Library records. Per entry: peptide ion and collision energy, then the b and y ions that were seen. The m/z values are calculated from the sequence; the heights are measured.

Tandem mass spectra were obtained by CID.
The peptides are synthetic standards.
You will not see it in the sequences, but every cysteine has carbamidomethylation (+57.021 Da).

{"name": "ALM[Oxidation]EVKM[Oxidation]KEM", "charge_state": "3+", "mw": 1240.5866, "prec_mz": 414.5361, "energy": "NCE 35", "mass_to_charge": [150.058, 185.128, 204.102, 279.101, 332.164, 341.667, 344.689, 391.201, 407.196, 418.206, 455.722, 461.206, 482.254, 529.240, 546.775, 554.231, 560.275, 585.782, 682.326, 688.370, 781.395, 835.405, 910.437, 963.500], "RelativeIntensity": [5, 61, 1, 3, 13, 15, 4, 142, 5, 1, 42, 19, 7, 999, 13, 16, 5, 163, 4, 1, 3, 1, 1, 1], "annotation": ["y1", "b2", "y3(2+)", "y2", "b3", "y5(2+)", "b6(2+)", "y6(2+)", "y3", "b7(2+)", "y7(2+)", "b4", "b8(2+)", "y8(2+)", "b9(2+)", "y4", "b5", "y9(2+)", "y5", "b6", "y6", "b7", "y7", "b8"]}

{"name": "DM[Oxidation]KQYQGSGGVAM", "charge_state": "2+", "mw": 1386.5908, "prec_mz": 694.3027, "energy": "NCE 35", "mass_to_charge": [221.095, 263.070, 320.164, 377.185, 391.165, 434.187, 434.207, 506.214, 519.223, 521.239, 534.724, 578.260, 584.259, 619.777, 636.789, 682.286, 706.319, 810.345, 867.367, 869.382, 954.399, 997.441, 1011.420, 1068.442, 1125.536, 1167.510, 1238.547], "RelativeIntensity": [64, 90, 10, 18, 47, 44, 44, 20, 138, 45, 44, 312, 321, 999, 115, 149, 117, 351, 63, 175, 113, 58, 39, 36, 165, 226, 15], "annotation": ["y2", "b2", "y3", "y4", "b3", "b7(2+)", "y5", "b9(2+)", "b4", "y6", "b10(2+)", "y7", "b11(2+)", "b12(2+)", "y12(2+)", "b5", "y8", "b6", "b7", "y9", "b8", "y10", "b9", "b10", "y11", "b11", "b12"]}

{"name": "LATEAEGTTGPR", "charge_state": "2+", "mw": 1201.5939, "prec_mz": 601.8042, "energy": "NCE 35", "mass_to_charge": [175.119, 185.128, 272.172, 286.176, 329.193, 359.180, 415.219, 430.241, 459.220, 486.256, 509.744, 531.289, 545.262, 588.310, 615.298, 672.320, 717.353, 773.368, 788.390, 874.415, 917.432, 931.437, 1018.480, 1028.490, 1089.517], "RelativeIntensity": [10, 43, 101, 73, 356, 2, 132, 275, 16, 221, 999, 158, 57, 827, 193, 90, 766, 119, 715, 163, 241, 66, 327, 7, 31], "annotation": ["y1", "b2", "y2", "b3", "y3", "y7(2+)", "b4", "y4", "y9(2+)", "b5", "y10(2+)", "y5", "y11(2+)", "y6", "b6", "b7", "y7", "b8", "y8", "b9", "y9", "b10", "y10", "b11", "y11"]}

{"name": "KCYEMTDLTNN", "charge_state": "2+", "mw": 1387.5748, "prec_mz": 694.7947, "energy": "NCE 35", "mass_to_charge": [247.104, 289.133, 348.151, 407.167, 452.196, 461.235, 521.223, 571.746, 576.262, 581.239, 628.768, 677.310, 712.279, 808.351, 813.327, 928.354, 937.393, 1041.438, 1100.456, 1142.486, 1256.529, 1260.487], "RelativeIntensity": [110, 33, 202, 23, 88, 136, 46, 162, 224, 263, 438, 999, 357, 170, 332, 254, 74, 686, 47, 481, 224, 48], "annotation": ["y2", "b2", "y3", "b6(2+)", "b3", "y4", "b8(2+)", "b9(2+)", "y5", "b4", "b10(2+)", "y6", "b5", "y7", "b6", "b7", "y8", "b8", "y9", "b9", "b10", "y10"]}

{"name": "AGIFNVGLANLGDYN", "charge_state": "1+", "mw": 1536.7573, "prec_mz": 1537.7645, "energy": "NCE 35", "mass_to_charge": [503.261, 581.257, 602.330, 659.351, 695.299, 766.337, 772.435, 843.472, 879.421, 936.442, 957.515, 1035.510, 1070.599, 1127.621, 1149.553, 1242.648, 1296.622, 1405.711, 1409.706, 1466.727], "RelativeIntensity": [6, 35, 77, 17, 124, 104, 139, 295, 132, 872, 219, 421, 900, 212, 181, 618, 144, 999, 31, 11], "annotation": ["b5", "y5", "b6", "b7", "y6", "y7", "b8", "b9", "y8", "y9", "b10", "y10", "b11", "b12", "y11", "b13", "y12", "b14", "y13", "y14"]}

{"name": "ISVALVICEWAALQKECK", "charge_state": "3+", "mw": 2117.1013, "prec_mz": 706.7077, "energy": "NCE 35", "mass_to_charge": [201.123, 300.192, 307.143, 371.229, 403.215, 436.186, 474.253, 484.313, 564.281, 567.292, 583.381, 692.340, 696.465, 711.829, 768.371, 805.424, 817.905, 856.496, 874.447, 876.461, 906.490, 909.966, 947.498, 959.500, 985.539, 986.505, 1003.016, 1133.577, 1171.618, 1242.655, 1313.692, 1426.776, 1554.835], "RelativeIntensity": [11, 50, 18, 103, 26, 17, 34, 74, 35, 33, 165, 61, 67, 19, 731, 26, 994, 96, 799, 36, 26, 999, 50, 962, 38, 39, 457, 10, 17, 6, 6, 24, 1], "annotation": ["b2", "b3", "y2", "b4", "y6(2+)", "y3", "y8(2+)", "b5", "y4", "y9(2+)", "b6", "y5", "b7", "y11(2+)", "y12(2+)", "y6", "y13(2+)", "b8", "y14(2+)", "y7", "b16(2+)", "y15(2+)", "y8", "y16(2+)", "b9", "b17(2+)", "y17(2+)", "y9", "b10", "b11", "b12", "b13", "b14"]}

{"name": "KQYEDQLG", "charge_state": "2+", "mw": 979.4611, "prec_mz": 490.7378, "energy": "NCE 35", "mass_to_charge": [189.123, 257.161, 275.137, 317.182, 332.650, 396.680, 420.224, 432.209, 453.222, 549.267, 561.251, 664.294, 724.315, 792.352, 852.373, 905.436], "RelativeIntensity": [57, 13, 2, 12, 2, 78, 31, 91, 999, 71, 17, 35, 43, 437, 2, 4], "annotation": ["y2", "b2", "b4(2+)", "y3", "b5(2+)", "b6(2+)", "b3", "y4", "b7(2+)", "b4", "y5", "b5", "y6", "b6", "y7", "b7"]}

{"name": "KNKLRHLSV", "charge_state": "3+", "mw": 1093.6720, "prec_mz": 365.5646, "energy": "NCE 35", "mass_to_charge": [118.086, 186.124, 205.118, 228.134, 242.666, 243.145, 318.202, 320.716, 362.727, 371.240, 389.246, 426.774, 445.788, 455.261, 483.796, 484.324, 489.304, 611.362, 640.425, 724.446], "RelativeIntensity": [192, 2, 254, 6, 13, 13, 56, 999, 1, 2, 183, 44, 426, 28, 354, 183, 995, 7, 4, 8], "annotation": ["y1", "b3(2+)", "y2", "y4(2+)", "b4(2+)", "b2", "y3", "b5(2+)", "y6(2+)", "b3", "b6(2+)", "y7(2+)", "b7(2+)", "y4", "y8(2+)", "b4", "b8(2+)", "y5", "b5", "y6"]}